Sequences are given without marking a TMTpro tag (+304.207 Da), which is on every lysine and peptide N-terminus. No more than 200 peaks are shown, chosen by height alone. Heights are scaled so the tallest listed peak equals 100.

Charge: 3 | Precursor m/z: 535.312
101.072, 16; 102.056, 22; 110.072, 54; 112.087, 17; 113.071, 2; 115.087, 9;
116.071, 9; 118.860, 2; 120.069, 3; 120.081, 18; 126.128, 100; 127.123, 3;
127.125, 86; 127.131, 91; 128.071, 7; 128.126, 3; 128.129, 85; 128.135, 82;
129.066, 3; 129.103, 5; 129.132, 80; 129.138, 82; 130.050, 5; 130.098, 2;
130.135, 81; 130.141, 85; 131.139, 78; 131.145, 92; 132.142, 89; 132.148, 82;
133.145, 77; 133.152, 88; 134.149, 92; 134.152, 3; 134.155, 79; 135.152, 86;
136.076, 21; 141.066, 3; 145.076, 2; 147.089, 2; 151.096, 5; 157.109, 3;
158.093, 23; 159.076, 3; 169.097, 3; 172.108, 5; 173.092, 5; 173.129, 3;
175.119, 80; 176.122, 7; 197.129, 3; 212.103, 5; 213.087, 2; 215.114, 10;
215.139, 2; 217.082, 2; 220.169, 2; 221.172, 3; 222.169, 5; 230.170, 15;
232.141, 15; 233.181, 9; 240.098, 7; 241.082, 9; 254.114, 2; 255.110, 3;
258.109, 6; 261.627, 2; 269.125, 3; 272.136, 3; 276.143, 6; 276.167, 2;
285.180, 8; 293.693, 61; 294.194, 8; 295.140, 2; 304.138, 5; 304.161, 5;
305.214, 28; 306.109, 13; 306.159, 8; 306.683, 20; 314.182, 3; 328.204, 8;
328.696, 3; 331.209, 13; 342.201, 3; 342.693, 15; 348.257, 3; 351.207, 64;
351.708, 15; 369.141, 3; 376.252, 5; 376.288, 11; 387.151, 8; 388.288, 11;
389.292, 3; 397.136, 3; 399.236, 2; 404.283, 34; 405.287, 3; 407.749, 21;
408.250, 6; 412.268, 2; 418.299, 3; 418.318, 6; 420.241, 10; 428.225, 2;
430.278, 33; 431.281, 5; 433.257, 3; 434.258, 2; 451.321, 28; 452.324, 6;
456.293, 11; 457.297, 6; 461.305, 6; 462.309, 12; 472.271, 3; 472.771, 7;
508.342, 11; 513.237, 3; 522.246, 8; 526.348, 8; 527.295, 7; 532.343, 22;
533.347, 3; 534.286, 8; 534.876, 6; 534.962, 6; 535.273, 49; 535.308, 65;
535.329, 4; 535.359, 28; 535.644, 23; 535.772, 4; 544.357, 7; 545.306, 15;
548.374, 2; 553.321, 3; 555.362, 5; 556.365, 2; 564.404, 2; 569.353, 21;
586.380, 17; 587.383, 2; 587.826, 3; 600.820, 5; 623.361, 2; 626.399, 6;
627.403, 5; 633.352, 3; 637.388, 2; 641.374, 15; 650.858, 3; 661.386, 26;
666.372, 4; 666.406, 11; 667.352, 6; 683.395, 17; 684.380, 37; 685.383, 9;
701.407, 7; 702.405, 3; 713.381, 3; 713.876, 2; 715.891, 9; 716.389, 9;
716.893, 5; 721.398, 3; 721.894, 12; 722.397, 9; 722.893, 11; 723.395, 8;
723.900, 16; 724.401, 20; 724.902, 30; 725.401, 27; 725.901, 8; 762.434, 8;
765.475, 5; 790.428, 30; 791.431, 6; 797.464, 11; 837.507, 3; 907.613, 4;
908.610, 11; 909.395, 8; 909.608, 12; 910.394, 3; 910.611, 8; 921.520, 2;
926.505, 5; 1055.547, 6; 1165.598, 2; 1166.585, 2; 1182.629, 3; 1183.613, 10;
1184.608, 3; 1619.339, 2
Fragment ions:
101.072,Q immonium
102.056,E immonium
112.087,R-NH3 immonium
126.128,reporter ion
127.123,reporter ion
127.125,reporter ion
127.131,reporter ion
128.126,reporter ion
128.129,reporter ion
128.135,reporter ion
129.132,reporter ion
129.138,reporter ion
130.135,reporter ion
130.141,reporter ion
131.139,reporter ion
131.145,reporter ion
132.142,reporter ion
132.148,reporter ion
133.145,reporter ion
133.152,reporter ion
134.149,reporter ion
134.152,reporter ion
134.155,reporter ion
135.152,reporter ion
157.109,y1-H2O
158.093,y1-NH3
175.119,y1
176.122,y1 13C
215.114,y2-NH3
232.141,y2
240.098,int(QE-H2O)
258.109,int(QE)
272.136,int(DR)
285.180,y5-NH3 2+
293.693,y5 2+
294.194,y5 2+ 13C
305.214,tag ion
314.182,y3-NH3
331.209,y3
342.201,y6-H2O 2+
342.693,y6-NH3 2+
351.207,y6 2+
351.708,y6 2+ 13C
369.141,int(QEE-H2O)
376.288,a1
387.151,int(QEE)
399.236,y7-NH3 2+
404.283,b1
405.287,b1 13C
407.749,y7 2+
408.250,y7 2+ 13C
412.268,y4-H2O
430.278,y4
431.281,y4 13C
472.271,y8 2+
532.343,b2
533.347,b2 13C
535.308,p 3+
535.644,p 3+ 13C
569.353,y5-NH3
586.380,y5
587.383,y5 13C
587.826,b7 2+
600.820,y10 2+
661.386,b3
683.395,y6-H2O
684.380,y6-NH3
685.383,y6-NH3 13C
701.407,y6
702.405,y6 13C
762.434,a4
790.428,b4
791.431,b4 13C
797.464,y7-NH3
926.505,y8-NH3
1055.547,y9-NH3
1182.629,y10-H2O
1183.613,y10-NH3
1184.608,y10-NH3 13C
Peptide candidates:
#1 VQEEIDRVVGR [0.99]
Modified residues: only the fixed ones | Calculated monoisotopic mass: 1602.9014 Da | Bond coverage: 10 of 10 | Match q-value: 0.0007 | Measured neutral mass: 1602.914 Da

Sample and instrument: Sample origin: Mus musculus. Digested with trypsin. Spectra were acquired by HCD fragmentation; the instrument was Orbitrap Exploris 480.